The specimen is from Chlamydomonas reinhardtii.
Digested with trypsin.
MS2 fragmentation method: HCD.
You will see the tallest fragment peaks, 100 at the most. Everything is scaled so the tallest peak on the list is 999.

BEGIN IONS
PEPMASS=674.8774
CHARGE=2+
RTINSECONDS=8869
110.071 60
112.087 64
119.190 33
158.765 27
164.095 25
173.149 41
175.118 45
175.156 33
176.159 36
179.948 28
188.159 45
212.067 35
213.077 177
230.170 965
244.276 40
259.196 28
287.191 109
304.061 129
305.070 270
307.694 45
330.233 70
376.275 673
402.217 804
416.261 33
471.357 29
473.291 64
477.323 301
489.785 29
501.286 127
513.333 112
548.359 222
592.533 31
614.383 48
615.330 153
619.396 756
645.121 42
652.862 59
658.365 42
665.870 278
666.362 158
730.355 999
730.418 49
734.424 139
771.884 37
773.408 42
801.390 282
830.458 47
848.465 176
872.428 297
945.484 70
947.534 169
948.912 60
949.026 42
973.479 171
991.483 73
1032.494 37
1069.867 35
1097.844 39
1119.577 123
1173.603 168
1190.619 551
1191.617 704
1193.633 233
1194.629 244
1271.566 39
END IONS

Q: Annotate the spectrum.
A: 376.275 (y(1)), 477.323 (y(2)), 548.359 (y(3)), 619.396 (y(4)), 734.424 (y(5)), 848.465 (y(6)), 947.534 (y(7)), 287.191 (b(1)), 402.217 (b(2)), 501.286 (b(3)), 615.330 (b(4)), 730.355 (b(5)), 801.390 (b(6)), 872.428 (b(7)), 973.479 (b(8)), 830.458 (y(6)-H2O), 259.196 (a(1)), 473.291 (a(3)), 945.484 (a(8)), 665.870 (precursor-H2O++), 666.362 (precursor-NH3++), 230.170 (intact tag)

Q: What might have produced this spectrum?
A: [+229.1629]-GDVNDAATK[+229.1629]
Certainty: 99%

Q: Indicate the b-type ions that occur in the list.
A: b1, b2, b3, b4, b5, b6, b7 and b8.